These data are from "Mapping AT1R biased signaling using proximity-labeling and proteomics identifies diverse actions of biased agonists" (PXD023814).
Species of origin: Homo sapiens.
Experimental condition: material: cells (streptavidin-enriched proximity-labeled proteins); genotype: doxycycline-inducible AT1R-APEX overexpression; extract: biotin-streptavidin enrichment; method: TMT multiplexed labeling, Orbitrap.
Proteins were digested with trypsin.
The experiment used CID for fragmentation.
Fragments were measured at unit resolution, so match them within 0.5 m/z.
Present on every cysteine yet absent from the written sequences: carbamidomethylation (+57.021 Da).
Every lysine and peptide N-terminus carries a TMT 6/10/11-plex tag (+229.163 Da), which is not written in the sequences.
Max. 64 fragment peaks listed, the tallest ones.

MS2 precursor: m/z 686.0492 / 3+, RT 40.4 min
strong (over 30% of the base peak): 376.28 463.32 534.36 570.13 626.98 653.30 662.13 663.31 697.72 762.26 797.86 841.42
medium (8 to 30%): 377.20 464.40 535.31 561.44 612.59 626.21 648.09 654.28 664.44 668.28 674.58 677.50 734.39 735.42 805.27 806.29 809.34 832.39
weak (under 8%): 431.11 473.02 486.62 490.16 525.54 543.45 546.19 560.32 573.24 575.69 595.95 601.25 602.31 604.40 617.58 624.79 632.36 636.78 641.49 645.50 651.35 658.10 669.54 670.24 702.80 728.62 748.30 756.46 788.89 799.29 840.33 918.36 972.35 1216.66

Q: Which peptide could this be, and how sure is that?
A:
- ELEVHTEALAAEASK - 0.99

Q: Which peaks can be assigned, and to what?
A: y1 (376.28), y1+i (377.20), y2 (463.32), y2+i (464.40), y3 (534.36), y3+i (535.31), b8²⁺ (570.13), a3 (573.24), b9²⁺ (626.21), b10²⁺ (662.13), b11²⁺ (697.72), y12²⁺ (728.62), y5 (734.39), y5+i (735.42), b12²⁺ (762.26), b13²⁺ (797.86), b14-H2O²⁺ or b14-NH3²⁺ (832.39), b14²⁺ (841.42)

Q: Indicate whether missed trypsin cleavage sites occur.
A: None present.

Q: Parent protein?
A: Serine/threonine-protein kinase MRCK alpha (CDC42BPA, Q5VT25), residues 630 to 644.